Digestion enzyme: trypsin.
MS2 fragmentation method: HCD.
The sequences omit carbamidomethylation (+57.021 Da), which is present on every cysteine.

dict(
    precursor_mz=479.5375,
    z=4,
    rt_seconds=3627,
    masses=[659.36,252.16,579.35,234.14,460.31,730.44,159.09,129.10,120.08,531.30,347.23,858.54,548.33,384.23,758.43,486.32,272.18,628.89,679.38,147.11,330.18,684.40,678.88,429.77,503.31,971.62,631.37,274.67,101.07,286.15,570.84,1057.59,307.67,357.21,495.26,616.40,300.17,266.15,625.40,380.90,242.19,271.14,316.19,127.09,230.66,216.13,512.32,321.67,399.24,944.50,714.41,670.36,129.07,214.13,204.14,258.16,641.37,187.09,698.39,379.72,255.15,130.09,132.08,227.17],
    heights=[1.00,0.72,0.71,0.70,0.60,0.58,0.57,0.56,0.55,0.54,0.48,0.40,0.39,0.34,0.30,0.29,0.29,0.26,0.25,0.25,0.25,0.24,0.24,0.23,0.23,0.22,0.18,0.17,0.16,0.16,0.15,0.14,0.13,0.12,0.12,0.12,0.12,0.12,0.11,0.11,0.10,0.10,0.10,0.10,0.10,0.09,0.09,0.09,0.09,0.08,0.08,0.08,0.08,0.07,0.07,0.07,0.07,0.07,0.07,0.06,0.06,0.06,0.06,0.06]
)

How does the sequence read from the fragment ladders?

Neutral precursor mass: 1914.121 Da, from m/z 479.5375 at charge 4+.

y series | from C-terminus | start H2O + H+ (19.018):
y1 147.11: +128.09 = K
y2 234.14: +87.03 = S
y3 347.23: +113.09 = L/I
y4 460.31: +113.08 = L/I
y 616.40: +156.09 = a gap, perhaps R, or G + V
y 730.44: +114.04 = N
y 858.54: +128.10 = K
y 971.62: +113.08 = L/I
Subtract the last y ion from the whole peptide (MH+): 943.51 = an unread stretch

b series, read from the N-terminus, starting from a proton (1.007):
b2 214.13: +213.12 = a gap, perhaps G + R, or N + V
b4 384.23: +170.10 = a gap, perhaps A + V, or G + L/I
b5 531.30: +147.07 = F
b6 659.36: +128.06 = Q
b7 758.43: +99.07 = V
b8 944.50: +186.07 = W
b9 1057.59: +113.09 = L/I

Sequence with mass gaps: <213.12><170.10>FQVWLKN<156.09>LLSK. Mass does not tell L from I, so L stands for either.

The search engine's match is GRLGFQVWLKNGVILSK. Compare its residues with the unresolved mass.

213.12: GR, 213.123 by calculation
170.10: LG, 170.106 by calculation
156.09: GV, 156.090 by calculation
Peptide mass: 1914.120 Da (calculated).

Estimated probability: 99%
Fragment assignments: imm Q (101.07); imm F (120.08); y1-18 (129.10); y1-17 (130.09); y1 (147.11); imm W (159.09); b2 (214.13); y2-18 (216.13); internal IL (227.17); y4^2 (230.66); y2 (234.14); internal LK (242.19); internal VW-28 (258.16); b5^2 (266.15); internal NGV (271.14); internal WL-28 (272.18); internal VW (286.15); internal WL (300.17); b6-17^2 (321.67); b6^2 (330.18); y3 (347.23); b7^2 (379.72); b4 (384.23); internal VWL (399.24); y8^2 (429.77); y4 (460.31); y9^2 (486.32); a5 (503.31); b5 (531.30); y10-17^2 (570.84); y10^2 (579.35); y6 (616.40); y11^2 (628.89); a6 (631.37); b6 (659.36); b12-17^2 (670.36); b12^2 (678.88); b12^2 isotope (679.38); y12-17^2 (684.40); y7 (730.44); b7 (758.43); y8 (858.54); b8 (944.50); y9 (971.62); b9 (1057.59)